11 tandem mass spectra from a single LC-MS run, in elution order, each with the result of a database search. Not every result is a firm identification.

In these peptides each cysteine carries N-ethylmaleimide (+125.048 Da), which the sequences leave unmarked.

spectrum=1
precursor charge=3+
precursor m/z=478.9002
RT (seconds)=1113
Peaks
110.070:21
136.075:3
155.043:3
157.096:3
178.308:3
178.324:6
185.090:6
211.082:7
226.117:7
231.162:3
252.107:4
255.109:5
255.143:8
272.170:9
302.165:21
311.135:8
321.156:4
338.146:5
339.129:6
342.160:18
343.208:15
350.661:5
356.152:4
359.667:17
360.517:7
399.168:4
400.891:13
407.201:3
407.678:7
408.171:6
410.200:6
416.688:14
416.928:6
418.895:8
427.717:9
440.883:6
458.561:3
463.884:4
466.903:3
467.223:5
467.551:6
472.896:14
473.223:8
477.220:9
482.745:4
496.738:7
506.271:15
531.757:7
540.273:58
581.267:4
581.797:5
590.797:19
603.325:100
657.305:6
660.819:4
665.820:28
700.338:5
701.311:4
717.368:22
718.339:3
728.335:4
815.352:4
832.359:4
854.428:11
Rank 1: NGT(-h2o)TPQHNPYAPR [moderate]; or NGTT(-h2o)PQHNPYAPR [very weak]
The doubt is over which residue is modified.
What each peak is under the best match: 272.170 is y2+, 343.208 is y3+, 506.271 is y4+, 603.325 is y5+, 302.165 is y5++, 717.368 is y6+, 854.428 is y7+, 427.717 is y7++, 540.273 is y9++, 590.797 is y10++, 660.819 is y12++, 440.883 is y12+++, 255.109 is b3+, 356.152 is b4+, 581.267 is b6+, 359.667 is b7++, 832.359 is b8+, 416.688 is b8++, 255.143 is y2-NH3+, 700.338 is y6-NH3+, 531.757 is y9-NH3++, 581.797 is y10-H2O++, 155.043 is b2-NH3+, 338.146 is b4-H2O+, 339.129 is b4-NH3+, 350.661 is b7-H2O++, 815.352 is b8-NH3+, 407.678 is b8-H2O++, 408.171 is b8-NH3++, 472.896 is prec-H2O+++, 473.223 is prec-NH3+++, 157.096 is int. T(-h2o)T-CO, 185.090 is int. T(-h2o)T, 226.117 is int. PQ, 252.107 is int. HN, 410.200 is int. T(-h2o)TPQ, 477.220 is int. PQHN, 110.070 is H immonium, 136.075 is Y immonium

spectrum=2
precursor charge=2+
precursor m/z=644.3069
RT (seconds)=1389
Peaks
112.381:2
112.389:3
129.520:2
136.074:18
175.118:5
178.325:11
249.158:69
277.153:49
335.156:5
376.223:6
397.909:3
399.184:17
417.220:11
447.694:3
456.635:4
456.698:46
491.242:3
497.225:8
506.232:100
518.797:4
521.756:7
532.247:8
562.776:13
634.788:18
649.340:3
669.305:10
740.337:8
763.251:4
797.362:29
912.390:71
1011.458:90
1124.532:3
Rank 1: YIVN(deam)GAHDQNR [very strong]
Cleavages seen: 9 of 10
What each peak is: 175.118 is y1+, 417.220 is y3+, 532.247 is y4+, 669.305 is y5+, 335.156 is y5++, 740.337 is y6+, 797.362 is y7+, 399.184 is y7++, 912.390 is y8+, 456.698 is y8++, 1011.458 is y9+, 506.232 is y9++, 1124.532 is y10+, 562.776 is y10++, 277.153 is b2+, 376.223 is b3+, 447.694 is y8-H2O++, 497.225 is y9-H2O++, 249.158 is a2+, 136.074 is Y immonium

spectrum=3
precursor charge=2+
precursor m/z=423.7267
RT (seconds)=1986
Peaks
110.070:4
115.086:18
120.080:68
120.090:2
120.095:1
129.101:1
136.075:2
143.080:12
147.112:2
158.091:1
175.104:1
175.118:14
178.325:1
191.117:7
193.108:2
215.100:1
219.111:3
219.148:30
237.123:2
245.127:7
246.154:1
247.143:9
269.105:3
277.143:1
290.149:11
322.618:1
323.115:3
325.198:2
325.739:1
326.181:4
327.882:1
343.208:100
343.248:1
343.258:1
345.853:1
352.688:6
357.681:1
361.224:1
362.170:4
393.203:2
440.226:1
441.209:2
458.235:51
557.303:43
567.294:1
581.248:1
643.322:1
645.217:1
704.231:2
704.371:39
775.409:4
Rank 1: AAFVDPAR [very strong]
Cleavages seen: 7 of 7; Specificity: one end was not made by the enzyme
What each peak is: 175.118 is y1+, 246.154 is y2+, 343.208 is y3+, 458.235 is y4+, 557.303 is y5+, 704.371 is y6+, 352.688 is y6++, 775.409 is y7+, 143.080 is b2+, 290.149 is b3+, 158.091 is y1-NH3+, 325.198 is y3-H2O+, 326.181 is y3-NH3+, 440.226 is y4-H2O+, 441.209 is y4-NH3+, 115.086 is a2+, 191.117 is int. AF-CO, 215.100 is int. VD, 219.111 is int. AF, 219.148 is int. FV-CO, 247.143 is int. FV, 362.170 is int. FVD, 120.080 is F immonium

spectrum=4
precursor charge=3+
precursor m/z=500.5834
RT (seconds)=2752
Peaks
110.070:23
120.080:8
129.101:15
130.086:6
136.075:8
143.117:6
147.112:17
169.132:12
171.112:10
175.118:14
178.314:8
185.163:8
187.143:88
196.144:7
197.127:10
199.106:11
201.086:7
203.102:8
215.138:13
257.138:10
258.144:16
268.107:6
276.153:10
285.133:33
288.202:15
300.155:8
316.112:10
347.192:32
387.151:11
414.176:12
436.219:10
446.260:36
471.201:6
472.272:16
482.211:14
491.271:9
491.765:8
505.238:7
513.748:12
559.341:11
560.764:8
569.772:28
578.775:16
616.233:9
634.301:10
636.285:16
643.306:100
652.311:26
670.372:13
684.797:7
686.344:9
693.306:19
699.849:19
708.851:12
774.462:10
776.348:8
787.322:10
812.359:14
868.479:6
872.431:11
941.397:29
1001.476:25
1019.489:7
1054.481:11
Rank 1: not identified

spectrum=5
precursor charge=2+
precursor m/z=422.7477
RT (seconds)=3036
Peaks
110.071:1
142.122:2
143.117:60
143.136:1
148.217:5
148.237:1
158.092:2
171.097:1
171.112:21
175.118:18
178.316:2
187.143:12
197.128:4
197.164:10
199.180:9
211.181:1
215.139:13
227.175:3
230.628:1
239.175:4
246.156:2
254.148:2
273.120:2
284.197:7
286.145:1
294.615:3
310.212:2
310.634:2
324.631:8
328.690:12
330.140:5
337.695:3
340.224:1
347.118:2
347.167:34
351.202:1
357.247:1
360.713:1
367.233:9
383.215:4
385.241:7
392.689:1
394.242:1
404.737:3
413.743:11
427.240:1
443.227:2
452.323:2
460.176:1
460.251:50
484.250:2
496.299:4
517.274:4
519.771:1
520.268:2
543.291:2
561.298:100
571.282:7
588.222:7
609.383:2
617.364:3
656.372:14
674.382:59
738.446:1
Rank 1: GLLTIGDR [very strong]
Cleavages seen: 5 of 7; Specificity: one end was not made by the enzyme
What each peak is: 175.118 is y1+, 347.167 is y3+, 460.251 is y4+, 230.628 is y4++, 561.298 is y5+, 674.382 is y6+, 337.695 is y6++, 171.112 is b2+, 284.197 is b3+, 385.241 is b4+, 158.092 is y1-NH3+, 273.120 is y2-NH3+, 330.140 is y3-NH3+, 443.227 is y4-NH3+, 543.291 is y5-H2O+, 656.372 is y6-H2O+, 328.690 is y6-H2O++, 367.233 is b4-H2O+, 143.117 is a2+, 357.247 is a4+, 413.743 is prec-H2O++, 187.143 is int. LT-CO, 197.128 is int. LT-H2O, 199.180 is int. LL-CO, 215.139 is int. LT, 227.175 is int. LL

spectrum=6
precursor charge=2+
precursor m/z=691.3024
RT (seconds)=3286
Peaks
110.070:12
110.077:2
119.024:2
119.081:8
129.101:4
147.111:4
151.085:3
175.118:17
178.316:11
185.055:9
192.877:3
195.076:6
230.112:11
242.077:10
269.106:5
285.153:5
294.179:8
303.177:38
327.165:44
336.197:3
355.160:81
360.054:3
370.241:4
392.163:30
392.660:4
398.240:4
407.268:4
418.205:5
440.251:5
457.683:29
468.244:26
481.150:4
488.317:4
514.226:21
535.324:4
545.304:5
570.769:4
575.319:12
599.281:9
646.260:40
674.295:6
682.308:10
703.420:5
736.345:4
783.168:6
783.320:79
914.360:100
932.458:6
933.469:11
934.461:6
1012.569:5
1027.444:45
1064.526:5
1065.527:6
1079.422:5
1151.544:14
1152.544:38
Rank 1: SN(-nh3)GIIMHCDGAR [moderate]
What each peak is: 175.118 is y1+, 303.177 is y3+, 418.205 is y4+, 646.260 is y5+, 783.320 is y6+, 392.163 is y6++, 914.360 is y7+, 457.683 is y7++, 1027.444 is y8+, 514.226 is y8++, 570.769 is y9++, 185.055 is b2+, 242.077 is b3+, 355.160 is b4+, 468.244 is b5+, 599.281 is b6+, 736.345 is b7+, 1079.422 is b9+, 327.165 is a4+, 440.251 is a5+, 269.106 is int. MH, 481.150 is int. HCD, 110.070 is H immonium

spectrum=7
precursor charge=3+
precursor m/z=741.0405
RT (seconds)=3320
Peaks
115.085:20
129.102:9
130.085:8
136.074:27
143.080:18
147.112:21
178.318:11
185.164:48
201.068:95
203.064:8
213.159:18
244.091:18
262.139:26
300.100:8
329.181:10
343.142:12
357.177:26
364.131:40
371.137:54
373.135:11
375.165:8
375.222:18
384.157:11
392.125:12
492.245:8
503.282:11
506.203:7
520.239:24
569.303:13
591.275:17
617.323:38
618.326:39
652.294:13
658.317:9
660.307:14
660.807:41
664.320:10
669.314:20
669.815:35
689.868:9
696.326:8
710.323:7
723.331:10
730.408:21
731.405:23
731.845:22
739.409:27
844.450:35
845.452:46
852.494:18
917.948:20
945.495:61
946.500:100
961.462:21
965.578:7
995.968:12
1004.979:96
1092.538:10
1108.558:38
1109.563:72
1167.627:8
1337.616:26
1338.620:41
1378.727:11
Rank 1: LVSSSDH(ox)TPNSDLLGLHEGVK [moderate]
What each peak is: 147.112 is y1+, 569.303 is y5+, 739.409 is y7+, 852.494 is y8+, 965.578 is y9+, 1167.627 is y11+, 1378.727 is y13+, 689.868 is y13++, 917.948 is y17++, 961.462 is y18++, 1004.979 is y19++, 213.159 is b2+, 129.102 is y1-H2O+, 130.085 is y1-NH3+, 995.968 is y19-H2O++, 185.164 is a2+

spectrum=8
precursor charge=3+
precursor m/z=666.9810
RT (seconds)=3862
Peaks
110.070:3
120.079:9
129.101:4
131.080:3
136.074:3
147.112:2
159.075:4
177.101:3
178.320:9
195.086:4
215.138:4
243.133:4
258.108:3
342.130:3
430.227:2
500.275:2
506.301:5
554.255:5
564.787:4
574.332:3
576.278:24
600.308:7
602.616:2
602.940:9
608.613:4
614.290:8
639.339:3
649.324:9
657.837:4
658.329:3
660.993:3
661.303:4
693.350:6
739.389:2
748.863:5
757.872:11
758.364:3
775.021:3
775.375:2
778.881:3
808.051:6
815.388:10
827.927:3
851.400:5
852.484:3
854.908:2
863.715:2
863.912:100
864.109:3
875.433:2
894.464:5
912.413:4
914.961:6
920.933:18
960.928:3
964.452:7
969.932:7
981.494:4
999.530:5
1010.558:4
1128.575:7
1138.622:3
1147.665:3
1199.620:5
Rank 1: ASNPDEWAEFLH(ox)RPGEK [weak]; or ASNPDEWAEFLHRP(ox)GEK [very weak]
The doubt is over which residue is modified.
What each peak is under the best match: 147.112 is y1+, 430.227 is y4+, 739.389 is y6+, 852.484 is y7+, 999.530 is y8+, 500.275 is y8++, 1128.575 is y9+, 564.787 is y9++, 1199.620 is y10+, 600.308 is y10++, 693.350 is y11++, 757.872 is y12++, 815.388 is y13++, 863.912 is y14++, 576.278 is y14+++, 920.933 is y15++, 614.290 is y15+++, 964.452 is y16++, 159.075 is b2+, 129.101 is y1-H2O+, 748.863 is y12-H2O++, 854.908 is y14-H2O++, 912.413 is y15-NH3++, 131.080 is a2+, 661.303 is prec-NH3+++, 342.130 is int. PDE, 110.070 is H immonium, 120.079 is F immonium

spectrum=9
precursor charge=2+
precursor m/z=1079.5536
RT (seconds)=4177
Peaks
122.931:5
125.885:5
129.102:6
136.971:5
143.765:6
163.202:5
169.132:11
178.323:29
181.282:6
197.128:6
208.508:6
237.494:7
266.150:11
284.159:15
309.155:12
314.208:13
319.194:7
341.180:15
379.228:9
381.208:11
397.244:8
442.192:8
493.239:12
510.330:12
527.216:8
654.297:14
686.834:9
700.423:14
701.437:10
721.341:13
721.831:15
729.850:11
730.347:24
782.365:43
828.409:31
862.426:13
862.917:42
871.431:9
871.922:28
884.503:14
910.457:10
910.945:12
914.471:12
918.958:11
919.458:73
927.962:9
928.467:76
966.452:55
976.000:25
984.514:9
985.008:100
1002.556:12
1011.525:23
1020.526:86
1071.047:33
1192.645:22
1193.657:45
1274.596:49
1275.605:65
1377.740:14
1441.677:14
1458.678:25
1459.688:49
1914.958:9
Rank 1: KPDPSEQPSPPNPSPVSLLAT [strong]
Cleavages seen: 9 of 20; Specificity: one end was not made by the enzyme
What each peak is: 700.423 is y7+, 884.503 is y9+, 1192.645 is y12+, 341.180 is b3+, 654.297 is b6+, 782.365 is b7+, 966.452 is b9+, 1274.596 is b12+, 1458.678 is b14+, 729.850 is b14++, 871.431 is b17++, 927.962 is b18++, 984.514 is b19++, 1914.958 is y19-H2O+, 1441.677 is b14-NH3+, 721.341 is b14-NH3++, 862.426 is b17-H2O++, 862.917 is b17-NH3++, 918.958 is b18-H2O++, 919.458 is b18-NH3++, 976.000 is b19-NH3++, 1011.525 is b20-NH3++, 1071.047 is prec-NH3++, 266.150 is int. SPV-H2O, 284.159 is int. SPV, 309.155 is int. PPN, 314.208 is int. SLL, 397.244 is int. PVSL, 442.192 is int. PSEQ, 493.239 is int. PSPPN, 510.330 is int. PVSLL, 1275.605 is b12+ 13C

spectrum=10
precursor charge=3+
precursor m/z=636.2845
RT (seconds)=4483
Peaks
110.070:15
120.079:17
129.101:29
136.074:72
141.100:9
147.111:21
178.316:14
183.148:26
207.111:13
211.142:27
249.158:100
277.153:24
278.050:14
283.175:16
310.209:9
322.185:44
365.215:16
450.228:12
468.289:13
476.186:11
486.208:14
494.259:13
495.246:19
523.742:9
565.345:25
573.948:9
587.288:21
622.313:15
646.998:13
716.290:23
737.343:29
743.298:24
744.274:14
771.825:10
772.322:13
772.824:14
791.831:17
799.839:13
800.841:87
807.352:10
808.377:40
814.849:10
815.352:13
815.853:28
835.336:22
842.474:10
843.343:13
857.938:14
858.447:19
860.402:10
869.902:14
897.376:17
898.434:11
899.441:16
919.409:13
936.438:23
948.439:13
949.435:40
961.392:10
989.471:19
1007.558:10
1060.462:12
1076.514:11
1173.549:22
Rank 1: LYSLDVVQQADQEFAK, carrying an iron(III) ion in place of three protons (+52.911 Da) at an undetermined site [strong]
What each peak is: 147.111 is y1+, 365.215 is y3+, 494.259 is y4+, 622.313 is y5+, 737.343 is y6+, 808.377 is y7+, 936.438 is y8+, 772.322 is y13++, 815.853 is y14++, 897.376 is y15++, 277.153 is b2+, 744.274 is b6+, 843.343 is b7+, 129.101 is y1-H2O+, 919.409 is y8-NH3+, 523.742 is y9-H2O++, 249.158 is a2+, 815.352 is a7+, 120.079 is F immonium, 136.074 is Y immonium, 772.824 is y13++ 13C

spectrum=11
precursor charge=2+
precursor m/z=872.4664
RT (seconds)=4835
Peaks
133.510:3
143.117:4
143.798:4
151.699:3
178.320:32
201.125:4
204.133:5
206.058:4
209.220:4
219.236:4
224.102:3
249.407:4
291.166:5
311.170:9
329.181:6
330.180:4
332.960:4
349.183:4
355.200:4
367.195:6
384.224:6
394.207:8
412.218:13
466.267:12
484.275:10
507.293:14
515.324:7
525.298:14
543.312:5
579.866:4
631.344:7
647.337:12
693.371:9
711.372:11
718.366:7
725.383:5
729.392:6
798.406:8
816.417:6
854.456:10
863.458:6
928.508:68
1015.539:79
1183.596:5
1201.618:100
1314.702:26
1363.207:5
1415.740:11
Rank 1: GLGTTIWSPLAGGELSGK [very strong]
Cleavages seen: 9 of 17; Specificity: one end was not made by the enzyme
What each peak is: 204.133 is y2+, 291.166 is y3+, 647.337 is y7+, 718.366 is y8+, 928.508 is y10+, 1015.539 is y11+, 1201.618 is y12+, 1314.702 is y13+, 1415.740 is y14+, 329.181 is b4+, 543.312 is b6+, 729.392 is b7+, 816.417 is b8+, 1183.596 is y12-H2O+, 311.170 is b4-H2O+, 412.218 is b5-H2O+, 525.298 is b6-H2O+, 798.406 is b8-H2O+, 143.117 is a2+, 863.458 is prec-H2O++, 201.125 is int. LS

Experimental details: Species listed for the study: Yarrowia lipolytica and Rhodotorula toruloides. Cleavage enzyme: trypsin. Fragment ions were generated by HCD.